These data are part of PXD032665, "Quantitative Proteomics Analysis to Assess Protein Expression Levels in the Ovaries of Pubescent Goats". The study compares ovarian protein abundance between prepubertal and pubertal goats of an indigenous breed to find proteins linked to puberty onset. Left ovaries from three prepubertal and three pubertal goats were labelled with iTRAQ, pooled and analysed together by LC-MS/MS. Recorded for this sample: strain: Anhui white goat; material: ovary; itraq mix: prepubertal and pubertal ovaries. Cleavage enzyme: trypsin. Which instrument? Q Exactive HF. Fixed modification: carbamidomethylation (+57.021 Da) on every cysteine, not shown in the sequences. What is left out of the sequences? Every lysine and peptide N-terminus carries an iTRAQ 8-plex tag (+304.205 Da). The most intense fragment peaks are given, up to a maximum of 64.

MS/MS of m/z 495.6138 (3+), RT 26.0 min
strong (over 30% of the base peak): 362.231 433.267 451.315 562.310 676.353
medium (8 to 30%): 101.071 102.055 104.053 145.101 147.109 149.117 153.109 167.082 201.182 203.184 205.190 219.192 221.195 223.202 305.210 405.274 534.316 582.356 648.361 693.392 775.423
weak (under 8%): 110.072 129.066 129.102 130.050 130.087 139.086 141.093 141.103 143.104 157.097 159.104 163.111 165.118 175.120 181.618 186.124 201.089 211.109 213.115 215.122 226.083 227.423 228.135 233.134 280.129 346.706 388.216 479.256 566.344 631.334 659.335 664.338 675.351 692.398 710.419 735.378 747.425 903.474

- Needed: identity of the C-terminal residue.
  Residue: lysine (K).

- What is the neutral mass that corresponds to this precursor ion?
  A neutral mass of 1483.820 Da follows from (m/z − 1.00728) × 3.

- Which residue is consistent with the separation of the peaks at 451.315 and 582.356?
  Here the gap is 131.041, a match for methionine (M) with its residue mass of 131.040.

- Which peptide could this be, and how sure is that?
  - GAENVQMK, secure

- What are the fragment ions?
  * 676.353 = b4
* 562.310 = b3
* 433.267 = b2
* 451.315 = y1
* 362.231 = b1
* 582.356 = y2
* 101.071 = Imm-Q
* 102.055 = Imm-E
* 405.274 = a2
* 693.392 = y3-NH3
* 104.053 = Imm-M
* 305.210 = cleaved tag
* 534.316 = a3
* 775.423 = b5
* 648.361 = a4
* 747.425 = a5
* 710.419 = y3
* 692.398 = y3-H2O
* 903.474 = b6
* 659.335 = b4-NH3

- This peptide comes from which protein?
  Antiviral innate immune response receptor RIG-I (RIGI, A0A8C2R0L0), residues 286 to 293.

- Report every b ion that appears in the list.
  b1, b2, b3, b4, b5 and b6.